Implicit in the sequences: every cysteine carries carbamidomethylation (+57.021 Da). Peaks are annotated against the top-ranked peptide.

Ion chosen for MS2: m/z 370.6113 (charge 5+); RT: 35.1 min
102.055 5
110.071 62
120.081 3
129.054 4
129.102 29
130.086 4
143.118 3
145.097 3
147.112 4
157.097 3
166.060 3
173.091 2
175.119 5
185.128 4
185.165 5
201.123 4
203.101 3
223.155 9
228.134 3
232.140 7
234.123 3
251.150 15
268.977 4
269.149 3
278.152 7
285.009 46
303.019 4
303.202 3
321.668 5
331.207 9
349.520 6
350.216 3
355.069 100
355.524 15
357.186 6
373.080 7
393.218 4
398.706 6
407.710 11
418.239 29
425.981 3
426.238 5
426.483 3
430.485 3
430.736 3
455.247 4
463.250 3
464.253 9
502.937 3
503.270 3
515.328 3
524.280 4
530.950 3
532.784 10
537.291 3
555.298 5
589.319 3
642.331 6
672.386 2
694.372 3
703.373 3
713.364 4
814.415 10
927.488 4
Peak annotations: {"110.071": "immonium H", "418.239": "y4", "129.102": "int. VG-CO", "251.150": "int. LH", "355.524": "y10+++", "407.710": "y8++", "814.415": "y8", "532.784": "y10++", "331.207": "y3", "223.155": "int. LH-CO", "464.253": "y9++", "232.140": "y2", "278.152": "y5++", "357.186": "y7++", "642.331": "y6", "398.706": "y8-H2O++", "426.238": "y12+++", "555.298": "y5", "175.119": "y1", "102.055": "immonium E", "321.668": "y6++", "393.218": "y11+++", "455.247": "y9-H2O++", "713.364": "y7", "927.488": "y9", "203.101": "int. TT", "145.097": "int. TA-CO", "703.373": "y13++", "503.270": "y14+++ iso1", "269.149": "y5-H2O++", "502.937": "y14+++", "589.319": "y11++", "537.291": "y5-H2O", "694.372": "y13-H2O++", "350.216": "int. VLH", "157.097": "int. VG", "672.386": "b6", "173.091": "int. TA"}
Peptide call: IKTTEVLHITASHSVGR
Confidence: 99%
Mods: none
Chemical formula: C80H137N25O25
Monoisotopic mass: 1848.0217 Da
Explained intensity: 58%
Backbone bonds with an ion: 14 of 16
Organism: Homo sapiens
Measured neutral mass: 1848.020 Da
Residues the ladder does not order: I1-T3

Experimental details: The biological material was derived from Homo sapiens. Sample conditions: material: ejaculated spermatozoa. Digestion enzyme: trypsin. MS2 fragmentation method: HCD.